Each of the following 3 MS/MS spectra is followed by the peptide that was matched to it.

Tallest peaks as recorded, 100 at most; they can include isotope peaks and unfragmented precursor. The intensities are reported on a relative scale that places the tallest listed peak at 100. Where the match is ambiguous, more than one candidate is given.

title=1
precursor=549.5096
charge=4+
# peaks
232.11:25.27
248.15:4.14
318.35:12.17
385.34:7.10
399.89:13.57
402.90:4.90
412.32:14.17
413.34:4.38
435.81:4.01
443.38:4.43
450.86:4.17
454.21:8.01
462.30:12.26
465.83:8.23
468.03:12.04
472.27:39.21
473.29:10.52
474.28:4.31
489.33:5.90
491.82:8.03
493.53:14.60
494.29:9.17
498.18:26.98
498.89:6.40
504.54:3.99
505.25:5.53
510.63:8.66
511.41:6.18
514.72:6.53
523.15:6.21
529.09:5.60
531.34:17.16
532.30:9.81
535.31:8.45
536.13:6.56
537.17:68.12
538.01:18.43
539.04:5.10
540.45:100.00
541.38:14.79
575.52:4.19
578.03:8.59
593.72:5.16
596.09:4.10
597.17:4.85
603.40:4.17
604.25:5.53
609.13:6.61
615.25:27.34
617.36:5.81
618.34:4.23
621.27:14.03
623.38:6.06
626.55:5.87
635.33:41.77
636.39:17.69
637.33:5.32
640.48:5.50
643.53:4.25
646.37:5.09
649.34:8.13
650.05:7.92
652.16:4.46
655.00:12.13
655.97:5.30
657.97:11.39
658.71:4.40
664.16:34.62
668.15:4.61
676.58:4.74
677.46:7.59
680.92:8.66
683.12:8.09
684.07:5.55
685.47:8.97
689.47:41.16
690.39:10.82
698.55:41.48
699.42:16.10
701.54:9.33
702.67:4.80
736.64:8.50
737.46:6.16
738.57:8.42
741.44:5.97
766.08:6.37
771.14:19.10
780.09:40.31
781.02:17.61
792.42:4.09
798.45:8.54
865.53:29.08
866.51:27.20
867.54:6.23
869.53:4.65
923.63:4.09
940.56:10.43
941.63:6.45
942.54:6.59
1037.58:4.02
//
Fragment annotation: 248.15 [y2], 318.35 [y5^2], 385.34 [y3], 399.89 [y6^2], 454.21 [y4-18], 462.30 [b4], 468.03 [y12^3], 472.27 [y4], 473.29 [y4+i], 531.34 [b5-18], 621.27 [y16^3], 635.33 [y5], 636.39 [y5+i], 655.00 [b12^2], 664.16 [b6], 689.47 [b13-18^2], 698.55 [b13^2], 701.54 [y12^2], 780.09 [b14^2], 792.42 [b7], 798.45 [y6], 942.54 [y8]
Call: GFKESDKPNFTGSYYSHTK via the M+2 peak
Estimated probability: 99%
Elemental formula: C99H141N25O32; Calculated mass: 2192.0174 Da; Taxon: Chlamydomonas reinhardtii; Neutral mass: 2194.009 Da (M+2 peak)

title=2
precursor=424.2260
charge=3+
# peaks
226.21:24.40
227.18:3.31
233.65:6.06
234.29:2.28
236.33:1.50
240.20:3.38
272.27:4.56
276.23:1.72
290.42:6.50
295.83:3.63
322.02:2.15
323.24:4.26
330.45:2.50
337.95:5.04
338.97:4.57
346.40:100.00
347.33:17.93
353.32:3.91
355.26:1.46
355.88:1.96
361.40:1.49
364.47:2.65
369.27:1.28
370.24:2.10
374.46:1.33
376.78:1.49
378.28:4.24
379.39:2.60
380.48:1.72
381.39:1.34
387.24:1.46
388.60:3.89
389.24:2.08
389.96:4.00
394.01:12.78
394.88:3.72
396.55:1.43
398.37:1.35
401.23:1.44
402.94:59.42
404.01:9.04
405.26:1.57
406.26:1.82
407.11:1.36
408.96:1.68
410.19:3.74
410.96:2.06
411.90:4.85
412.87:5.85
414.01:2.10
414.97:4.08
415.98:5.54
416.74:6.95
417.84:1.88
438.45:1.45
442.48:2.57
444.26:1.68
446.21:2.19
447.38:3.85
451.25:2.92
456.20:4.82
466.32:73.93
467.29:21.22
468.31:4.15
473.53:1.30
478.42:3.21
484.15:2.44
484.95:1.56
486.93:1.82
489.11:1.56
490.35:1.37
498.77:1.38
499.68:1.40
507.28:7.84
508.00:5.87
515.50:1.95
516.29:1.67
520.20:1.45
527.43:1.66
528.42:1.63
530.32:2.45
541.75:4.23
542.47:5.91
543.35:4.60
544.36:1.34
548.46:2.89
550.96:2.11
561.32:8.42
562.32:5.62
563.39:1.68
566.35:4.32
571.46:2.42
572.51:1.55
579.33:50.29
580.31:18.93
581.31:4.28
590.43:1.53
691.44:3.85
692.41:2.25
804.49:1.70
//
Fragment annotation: 226.21 [b4^2], 272.27 [y2], 346.40 [y6^2], 394.01 [b7-18^2], 402.94 [b7^2], 466.32 [y4], 467.29 [y4+i], 561.32 [b5-18], 579.33 [b5], 580.31 [b5+i], 691.44 [y6], 692.41 [y6+i]
Call: QQPPQPQPPPR via the M+1 peak
Estimated probability: 99%
Elemental formula: C56H88N18O16; Calculated mass: 1268.6626 Da; Taxon: Chlamydomonas reinhardtii; Neutral mass: 1269.656 Da (M+1 peak)

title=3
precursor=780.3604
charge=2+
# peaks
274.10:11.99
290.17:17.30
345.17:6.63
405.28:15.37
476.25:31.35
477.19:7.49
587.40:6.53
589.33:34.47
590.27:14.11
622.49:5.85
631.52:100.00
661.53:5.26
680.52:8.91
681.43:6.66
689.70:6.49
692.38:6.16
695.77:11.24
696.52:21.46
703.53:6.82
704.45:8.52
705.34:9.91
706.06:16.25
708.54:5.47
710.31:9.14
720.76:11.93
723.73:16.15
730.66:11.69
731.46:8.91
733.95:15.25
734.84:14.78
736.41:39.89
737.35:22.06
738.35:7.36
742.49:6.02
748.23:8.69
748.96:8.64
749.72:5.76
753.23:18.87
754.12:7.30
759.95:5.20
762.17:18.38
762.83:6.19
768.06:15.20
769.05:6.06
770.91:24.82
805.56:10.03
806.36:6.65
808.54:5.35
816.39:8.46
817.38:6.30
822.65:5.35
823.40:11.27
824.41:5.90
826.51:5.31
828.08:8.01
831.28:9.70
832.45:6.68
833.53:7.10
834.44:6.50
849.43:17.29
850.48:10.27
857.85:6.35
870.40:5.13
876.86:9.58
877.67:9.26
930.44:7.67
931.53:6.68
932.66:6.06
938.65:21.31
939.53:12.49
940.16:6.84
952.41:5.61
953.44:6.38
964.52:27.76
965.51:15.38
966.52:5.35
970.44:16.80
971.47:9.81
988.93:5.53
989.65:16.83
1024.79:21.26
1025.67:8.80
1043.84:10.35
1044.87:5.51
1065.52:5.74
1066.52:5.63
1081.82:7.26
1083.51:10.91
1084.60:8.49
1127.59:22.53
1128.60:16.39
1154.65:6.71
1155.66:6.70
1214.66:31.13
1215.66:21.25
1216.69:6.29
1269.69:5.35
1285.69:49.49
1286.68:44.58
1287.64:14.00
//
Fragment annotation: 274.10 [b2], 290.17 [y2], 345.17 [b3], 405.28 [y3], 476.25 [y4], 477.19 [y4+i], 589.33 [y5], 590.27 [y5+i], 692.38 [b6-18], 710.31 [b6], 736.41 [y6], 737.35 [y6+i], 770.91 [parent-18^2], 823.40 [b7], 824.41 [b7+i], 849.43 [y7], 850.48 [y7+i], 952.41 [b8-18], 964.52 [y8], 965.51 [y8+i], 970.44 [b8], 971.47 [b8+i], 1065.52 [b9-18], 1083.51 [b9], 1084.60 [b9+i], 1127.59 [y9], 1128.60 [y9+i], 1154.65 [b10], 1214.66 [y10], 1215.66 [y10+i], 1269.69 [b11], 1285.69 [y11], 1286.68 [y11+i]
Call: LC[+57.0215]ASYDLFLADDR via the M+1 peak
Estimated probability: 99%
Elemental formula: C68H103N17O23S; Calculated mass: 1557.7133 Da; Taxon: Chlamydomonas reinhardtii; Neutral mass: 1558.706 Da (M+1 peak)

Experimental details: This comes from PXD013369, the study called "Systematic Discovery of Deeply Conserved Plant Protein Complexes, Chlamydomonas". Organism(s): Chlamydomonas reinhardtii. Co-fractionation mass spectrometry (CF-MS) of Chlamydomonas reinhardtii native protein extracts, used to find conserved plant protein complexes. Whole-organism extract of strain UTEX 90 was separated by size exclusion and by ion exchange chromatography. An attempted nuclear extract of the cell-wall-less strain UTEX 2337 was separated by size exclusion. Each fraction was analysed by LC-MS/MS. The sample: run type: fraction series; strain: UTEX 2337 (cell wall-less); material: whole cells; extract: nuclear extract (CelLytic PN kit); method: size exclusion fractionation (BioSep-SEC-s4000), Orbitrap Fusion; fraction: 34. Cleavage enzyme: trypsin. The fragment scans are low resolution (about ±0.5 m/z).